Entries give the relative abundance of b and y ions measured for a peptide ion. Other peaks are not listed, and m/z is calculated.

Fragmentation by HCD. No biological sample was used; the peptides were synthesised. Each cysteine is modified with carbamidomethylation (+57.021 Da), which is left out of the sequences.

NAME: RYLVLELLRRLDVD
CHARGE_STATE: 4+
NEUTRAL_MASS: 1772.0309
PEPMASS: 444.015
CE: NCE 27
Product m/z & Int. & annotation \\
134.045 & 15 & y1 \\
320.172 & 11 & b2 \\
433.256 & 46 & b3 \\
443.759 & 35 & y7(2+) \\
444.271 & 100 & b7(2+) \\
500.301 & 20 & y8(2+) \\
532.324 & 29 & b4 \\
564.822 & 55 & y9(2+) \\
621.364 & 96 & y10(2+) \\
670.898 & 9 & y11(2+) \\

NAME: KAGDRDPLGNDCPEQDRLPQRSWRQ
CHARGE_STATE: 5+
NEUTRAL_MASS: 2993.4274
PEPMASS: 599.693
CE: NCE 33
Product m/z & Int. & annotation \\
147.076 & 14 & y1 \\
200.139 & 5 & b2 \\
257.161 & 1 & b3 \\
264.648 & 2 & b5(2+) \\
303.178 & 1 & y2 \\
322.162 & 37 & b6(2+) \\
342.177 & 1 & b10(3+) \\
366.699 & 1 & y5(2+) \\
370.688 & 2 & b7(2+) \\
372.188 & 3 & b4 \\
409.567 & 41 & y9(3+) \\
427.230 & 8 & b8(2+) \\
447.909 & 1 & y10(3+) \\
455.741 & 3 & b9(2+) \\
479.254 & 4 & y7(2+) \\
489.257 & 2 & y3 \\
490.596 & 20 & y11(3+) \\
512.762 & 3 & b10(2+) \\
533.610 & 2 & y12(3+) \\
535.796 & 4 & y8(2+) \\
565.961 & 26 & y13(3+) \\
570.276 & 13 & b11(2+) \\
576.289 & 7 & y4 \\
613.847 & 11 & y9(2+) \\
619.304 & 100 & y14(3+) \\
642.290 & 2 & b17(3+) \\
643.316 & 8 & b6 \\
650.291 & 6 & b12(2+) \\
657.646 & 11 & y15(3+) \\
695.661 & 9 & y16(3+) \\
712.336 & 2 & b19(3+) \\
714.668 & 72 & y17(3+) \\
735.390 & 1 & y11(2+) \\
752.363 & 10 & y18(3+) \\
784.714 & 50 & y19(3+) \\
823.056 & 3 & y20(3+) \\
848.437 & 3 & y13(2+) \\
928.453 & 1 & y14(2+) \\

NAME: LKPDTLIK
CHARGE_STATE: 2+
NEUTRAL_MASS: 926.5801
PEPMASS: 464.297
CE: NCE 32
Product m/z & Int. & annotation \\
147.113 & 32 & y1 \\
242.186 & 14 & b2 \\
260.197 & 9 & y2 \\
343.708 & 6 & y6(2+) \\
373.281 & 4 & y3 \\
407.755 & 5 & y7(2+) \\
474.329 & 8 & y4 \\
589.356 & 5 & y5 \\
668.398 & 4 & b6 \\
686.408 & 100 & y6 \\

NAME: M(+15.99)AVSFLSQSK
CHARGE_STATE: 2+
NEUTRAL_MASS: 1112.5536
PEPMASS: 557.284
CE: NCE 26
Product m/z & Int. & annotation \\
147.113 & 3 & y1 \\
219.080 & 43 & b2 \\
234.145 & 5 & y2 \\
318.148 & 56 & b3 \\
362.203 & 4 & y3 \\
405.180 & 5 & b4 \\
448.248 & 1 & y8(2+) \\
449.235 & 19 & y4 \\
552.249 & 2 & b5 \\
562.320 & 15 & y5 \\
665.333 & 2 & b6 \\
709.388 & 19 & y6 \\
796.420 & 100 & y7 \\
895.488 & 47 & y8 \\
966.525 & 8 & y9 \\

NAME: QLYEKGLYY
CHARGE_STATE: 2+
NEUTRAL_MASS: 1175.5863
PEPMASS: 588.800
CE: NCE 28
Product m/z & Int. & annotation \\
182.081 & 100 & y1 \\
242.150 & 20 & b2 \\
345.145 & 65 & y2 \\
360.190 & 3 & b6(2+) \\
405.213 & 4 & b3 \\
468.229 & 5 & y7(2+) \\
498.263 & 10 & b8(2+) \\
515.250 & 1 & y4 \\
534.256 & 4 & b4 \\
643.345 & 28 & y5 \\
662.351 & 2 & b5 \\
719.372 & 4 & b6 \\
772.388 & 27 & y6 \\
832.456 & 14 & b7 \\
935.451 & 78 & y7 \\
995.520 & 9 & b8 \\
1048.535 & 9 & y8 \\

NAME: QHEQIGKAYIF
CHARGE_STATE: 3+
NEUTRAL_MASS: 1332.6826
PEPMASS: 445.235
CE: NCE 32
Product m/z & Int. & annotation \\
166.086 & 100 & y1 \\
266.125 & 8 & b2 \\
395.167 & 10 & b3 \\
446.735 & 4 & b8(2+) \\
523.226 & 11 & b4 \\
636.310 & 6 & b5 \\
693.331 & 11 & b6 \\
698.387 & 5 & y6 \\
821.426 & 3 & b7 \\
892.464 & 4 & b8 \\

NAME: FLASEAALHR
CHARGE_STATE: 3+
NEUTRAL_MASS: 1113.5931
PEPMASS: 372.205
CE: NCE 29
Product m/z & Int. & annotation \\
156.593 & 4 & y2(2+) \\
175.119 & 39 & y1 \\
213.135 & 5 & y3(2+) \\
248.653 & 8 & y4(2+) \\
261.160 & 16 & b2 \\
284.172 & 14 & y5(2+) \\
312.178 & 35 & y2 \\
332.197 & 2 & b3 \\
348.693 & 7 & y6(2+) \\
392.209 & 28 & y7(2+) \\
419.229 & 2 & b4 \\
425.262 & 47 & y3 \\
427.728 & 17 & y8(2+) \\
496.299 & 71 & y4 \\
567.336 & 100 & y5 \\
696.379 & 44 & y6 \\
783.411 & 44 & y7 \\
854.448 & 10 & y8 \\

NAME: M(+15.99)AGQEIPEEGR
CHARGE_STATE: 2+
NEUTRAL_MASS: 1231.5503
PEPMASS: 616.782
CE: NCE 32
Product m/z & Int. & annotation \\
175.119 & 3 & y1 \\
219.080 & 25 & b2 \\
232.140 & 8 & y2 \\
276.101 & 4 & b3 \\
294.143 & 3 & y5(2+) \\
361.183 & 7 & y3 \\
404.160 & 7 & b4 \\
490.226 & 3 & y4 \\
533.202 & 10 & b5 \\
587.278 & 100 & y5 \\
646.286 & 3 & b6 \\
700.362 & 22 & y6 \\
829.405 & 22 & y7 \\
957.464 & 11 & y8 \\
1014.485 & 33 & y9 \\
1085.522 & 6 & y10 \\

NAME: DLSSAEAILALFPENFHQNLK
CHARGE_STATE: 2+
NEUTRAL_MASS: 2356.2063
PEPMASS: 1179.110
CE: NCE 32
Product m/z & Int. & annotation \\
147.113 & 3 & y1 \\
229.118 & 10 & b2 \\
260.197 & 1 & y2 \\
316.150 & 6 & b3 \\
374.240 & 6 & y3 \\
403.182 & 1 & b4 \\
474.219 & 8 & b5 \\
502.298 & 11 & y4 \\
603.262 & 21 & b6 \\
637.320 & 2 & y10(2+) \\
639.357 & 26 & y5 \\
674.299 & 71 & b7 \\
729.380 & 1 & y12(2+) \\
785.922 & 1 & y13(2+) \\
786.426 & 11 & y6 \\
787.383 & 43 & b8 \\
842.464 & 1 & y14(2+) \\
877.983 & 1 & y15(2+) \\
900.467 & 32 & b9 \\
900.469 & 32 & y7 \\
928.465 & 2 & b17(2+) \\
971.504 & 22 & b10 \\
1029.511 & 4 & y8 \\
1084.589 & 7 & b11 \\
1126.564 & 100 & y9 \\
1231.657 & 1 & b12 \\
1273.632 & 60 & y10 \\
1386.716 & 35 & y11 \\
1457.752 & 40 & b14 \\
1457.754 & 40 & y12 \\
1570.838 & 34 & y13 \\
1683.922 & 8 & y14 \\
1754.959 & 5 & y15 \\
1884.001 & 2 & y16 \\
1955.039 & 1 & y17 \\

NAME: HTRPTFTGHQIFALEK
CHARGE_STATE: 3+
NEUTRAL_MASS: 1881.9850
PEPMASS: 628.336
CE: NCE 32
Product m/z & Int. & annotation \\
147.113 & 43 & y1 \\
276.155 & 25 & y2 \\
389.239 & 16 & y3 \\
449.730 & 9 & b8(2+) \\
460.277 & 11 & y4 \\
518.260 & 44 & b9(2+) \\
521.788 & 9 & y9(2+) \\
582.289 & 100 & b10(2+) \\
638.831 & 51 & b11(2+) \\
712.365 & 41 & b12(2+) \\
720.429 & 21 & y6 \\
747.884 & 53 & b13(2+) \\
848.488 & 27 & y7 \\
898.453 & 35 & b8 \\